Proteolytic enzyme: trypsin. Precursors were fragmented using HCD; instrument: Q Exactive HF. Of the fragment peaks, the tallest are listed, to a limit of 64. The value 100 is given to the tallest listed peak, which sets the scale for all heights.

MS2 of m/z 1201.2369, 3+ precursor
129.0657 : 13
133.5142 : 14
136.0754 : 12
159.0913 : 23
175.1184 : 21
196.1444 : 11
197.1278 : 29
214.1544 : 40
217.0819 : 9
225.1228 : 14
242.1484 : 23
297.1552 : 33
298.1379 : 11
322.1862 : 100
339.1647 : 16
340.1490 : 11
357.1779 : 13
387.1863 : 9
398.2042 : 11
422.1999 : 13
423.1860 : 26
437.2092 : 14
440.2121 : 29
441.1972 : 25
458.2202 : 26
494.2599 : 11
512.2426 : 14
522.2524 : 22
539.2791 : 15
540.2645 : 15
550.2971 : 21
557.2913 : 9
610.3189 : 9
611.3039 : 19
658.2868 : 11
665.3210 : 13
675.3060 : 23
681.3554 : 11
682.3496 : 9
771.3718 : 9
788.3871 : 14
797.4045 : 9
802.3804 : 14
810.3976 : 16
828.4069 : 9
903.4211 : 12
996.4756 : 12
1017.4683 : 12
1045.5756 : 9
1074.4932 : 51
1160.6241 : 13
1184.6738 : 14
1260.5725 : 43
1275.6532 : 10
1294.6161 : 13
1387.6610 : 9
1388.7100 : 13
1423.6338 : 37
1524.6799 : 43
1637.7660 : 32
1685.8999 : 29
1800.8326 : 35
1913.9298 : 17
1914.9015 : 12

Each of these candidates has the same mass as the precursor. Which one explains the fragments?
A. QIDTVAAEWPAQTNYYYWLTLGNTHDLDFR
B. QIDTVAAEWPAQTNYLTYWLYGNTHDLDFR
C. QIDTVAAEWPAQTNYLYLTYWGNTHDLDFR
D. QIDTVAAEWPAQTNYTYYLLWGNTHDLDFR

C
Matched b and y ions per candidate: 17 for A, 18 for B, 22 for C and 18 for D.

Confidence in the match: near certain
Explained peaks: 175.1184 is y1, 322.1862 is y2, 437.2092 is y3, 550.2971 is y4, 665.3210 is y5, 802.3804 is y6, 903.4211 is y7, 1017.4683 is y8, 1074.4932 is y9, 1260.5725 is y10, 1423.6338 is y11, 1524.6799 is y12, 1637.7660 is y13, 1800.8326 is y14, 1913.9298 is y15, 1294.6161 is y21++, 1387.6610 is y22++, 242.1484 is b2, 357.1779 is b3, 458.2202 is b4, 557.2913 is b5, 828.4069 is b8, 225.1228 is b2-NH3, 339.1647 is b3-H2O, 340.1490 is b3-NH3, 440.2121 is b4-H2O, 441.1972 is b4-NH3, 539.2791 is b5-H2O, 540.2645 is b5-NH3, 610.3189 is b6-H2O, 611.3039 is b6-NH3, 681.3554 is b7-H2O, 810.3976 is b8-H2O, 996.4756 is b9-H2O, 214.1544 is a2, 217.0819 is internal DT, 297.1552 is internal PAQ, 387.1863 is internal DTVA, 398.2042 is internal PAQT, 512.2426 is internal PAQTN, 675.3060 is internal PAQTNY, 136.0754 is imm Y, 159.0913 is imm W